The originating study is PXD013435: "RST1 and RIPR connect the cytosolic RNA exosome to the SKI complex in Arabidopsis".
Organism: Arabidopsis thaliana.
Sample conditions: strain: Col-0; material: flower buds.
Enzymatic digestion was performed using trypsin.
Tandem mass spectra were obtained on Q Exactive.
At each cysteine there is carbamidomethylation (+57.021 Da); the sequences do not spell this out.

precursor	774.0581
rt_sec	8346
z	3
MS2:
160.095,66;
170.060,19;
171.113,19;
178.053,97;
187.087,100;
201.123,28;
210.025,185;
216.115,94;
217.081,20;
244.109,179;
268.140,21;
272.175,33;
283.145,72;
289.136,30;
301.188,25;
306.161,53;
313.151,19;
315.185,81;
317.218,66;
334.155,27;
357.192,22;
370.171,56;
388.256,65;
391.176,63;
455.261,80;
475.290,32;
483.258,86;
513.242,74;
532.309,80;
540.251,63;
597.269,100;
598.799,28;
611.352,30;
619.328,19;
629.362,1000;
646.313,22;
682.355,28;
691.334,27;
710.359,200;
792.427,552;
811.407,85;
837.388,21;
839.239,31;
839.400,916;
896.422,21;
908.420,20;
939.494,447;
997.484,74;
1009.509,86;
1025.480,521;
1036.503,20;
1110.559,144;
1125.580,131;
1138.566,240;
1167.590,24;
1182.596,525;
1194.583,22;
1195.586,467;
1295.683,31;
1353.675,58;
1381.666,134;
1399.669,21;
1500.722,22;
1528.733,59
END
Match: WIKEWVPQDIVATEDTFSR
Confidence: tentative
Next best: none close
Neutral mass: 2319.152 Da
Labelled peaks: [(313.151, "y5 2+"), (1025.480, "y9"), (513.242, "y9 2+"), (1138.566, "y10"), (1381.666, "y12"), (691.334, "y12 2+"), (939.494, "b7"), (1182.596, "b9"), (1295.683, "b10"), (837.388, "y7-H2O"), (908.420, "y8-H2O"), (272.175, "a2")]